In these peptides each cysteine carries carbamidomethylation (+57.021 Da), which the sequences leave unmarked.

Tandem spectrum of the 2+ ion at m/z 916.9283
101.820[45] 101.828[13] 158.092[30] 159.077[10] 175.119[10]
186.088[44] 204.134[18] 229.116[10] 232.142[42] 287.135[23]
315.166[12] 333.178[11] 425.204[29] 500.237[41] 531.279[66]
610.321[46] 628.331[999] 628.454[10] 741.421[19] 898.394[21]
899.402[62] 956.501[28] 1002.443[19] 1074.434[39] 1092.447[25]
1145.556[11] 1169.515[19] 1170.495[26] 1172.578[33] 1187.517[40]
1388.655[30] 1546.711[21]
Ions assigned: {"a2": 158.092, "TG internal": 159.077, "b2": 186.088, "y2": 204.134, "b3": 287.135, "y3-H2O": 315.166, "y3": 333.178, "PPTE internal": 425.204, "y5": 531.279, "y6-H2O": 610.321, "y6": 628.331, "y7": 741.421, "y9": 956.501, "b11-H2O": 1074.434, "b11": 1092.447, "y11": 1172.578, "b12-H2O": 1187.517, "y13": 1388.655, "y15": 1546.711}
Putative IDs:
1) NATGTSESENTIPPTEGK, firm
Modified residues: none; Monoisotopic mass: 1831.8436 Da; Mass error: -0.8 ppm; Intensity explained: 82%; Measured neutral mass: 1831.842 Da; Order not shown by the fragments: N1-A2, G4-T5, S6-E7, S8-E9, N10-T11, P14-T15, G17-K18

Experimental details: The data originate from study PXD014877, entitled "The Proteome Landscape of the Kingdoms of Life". Sample details: organism: Gallus gallus; fraction: high-pH fraction 7. The enzyme used for digestion was trypsin. Mass spectrometer: Q Exactive. Fragmentation method: HCD.